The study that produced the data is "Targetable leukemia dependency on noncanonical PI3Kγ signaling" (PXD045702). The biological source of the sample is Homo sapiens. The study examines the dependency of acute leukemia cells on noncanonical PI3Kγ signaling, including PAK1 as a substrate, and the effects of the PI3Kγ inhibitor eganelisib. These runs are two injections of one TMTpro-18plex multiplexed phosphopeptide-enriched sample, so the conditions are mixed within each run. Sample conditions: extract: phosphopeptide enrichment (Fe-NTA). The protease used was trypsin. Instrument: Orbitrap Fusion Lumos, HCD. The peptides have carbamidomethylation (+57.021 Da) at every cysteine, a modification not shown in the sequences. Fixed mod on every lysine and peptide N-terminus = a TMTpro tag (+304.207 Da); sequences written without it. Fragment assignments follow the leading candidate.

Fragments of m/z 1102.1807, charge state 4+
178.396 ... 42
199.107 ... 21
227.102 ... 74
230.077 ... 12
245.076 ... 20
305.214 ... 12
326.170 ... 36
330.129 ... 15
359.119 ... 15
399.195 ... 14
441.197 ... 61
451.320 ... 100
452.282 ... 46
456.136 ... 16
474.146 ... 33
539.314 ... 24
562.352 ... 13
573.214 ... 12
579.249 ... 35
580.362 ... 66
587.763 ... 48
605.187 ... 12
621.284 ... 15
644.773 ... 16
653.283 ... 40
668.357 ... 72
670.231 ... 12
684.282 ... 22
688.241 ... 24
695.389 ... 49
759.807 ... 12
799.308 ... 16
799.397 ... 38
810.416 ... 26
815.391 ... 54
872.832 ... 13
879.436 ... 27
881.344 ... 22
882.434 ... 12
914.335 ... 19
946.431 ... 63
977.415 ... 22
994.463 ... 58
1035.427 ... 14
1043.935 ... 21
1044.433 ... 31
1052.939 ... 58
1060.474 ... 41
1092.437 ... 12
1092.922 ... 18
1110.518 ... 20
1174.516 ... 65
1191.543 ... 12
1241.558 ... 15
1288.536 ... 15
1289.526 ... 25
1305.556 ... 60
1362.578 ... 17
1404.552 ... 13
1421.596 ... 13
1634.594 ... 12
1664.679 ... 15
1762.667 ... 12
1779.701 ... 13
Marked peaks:
y(1) 451.320
y(2) 580.362
y(3) 695.389
y(4) 810.416
y(5) 977.415
y(6) 1092.437
b(1) 452.282
b(2) 539.314
b(3) 668.357
b(4) 815.391
b(5) 946.431
b(6) 1060.474
b(7) 1174.516
b(8) 1305.556
b(9) 1362.578
y(2)-H2O 562.352
y(5)-H3PO4 879.436
y(6)-H3PO4 994.463
y(8)-H3PO4 1289.526
y(9)-H3PO4 1404.552
y(11)-H3PO4 1634.594
y(13)-H3PO4 1762.667
b(5)-CH4SO 882.434
b(7)-CH4SO 1110.518
b(8)-CH4SO 1241.558
b(8)-NH3 1288.536
internal-PE-CO 199.107
internal-PE 227.102
internal-GGD 230.077
internal-DE 245.076
internal-DLP 326.170
internal-DVD 330.129
internal-GGDE 359.119
internal-PEVD 441.197
tag ion 305.214
Best candidate: FSEM(+15.99)MNNMGGDEDVDLPEVDGADDDS(+79.97)QDS(+79.97)DDEK, 60%; or FSEMM(+15.99)NNMGGDEDVDLPEVDGADDDS(+79.97)QDS(+79.97)DDEK, 40%
The peaks do not settle the modification site.
Protein: Prostaglandin E synthase 3 (PTGES3, Q15185)
Location: 123-155
Organism: Homo sapiens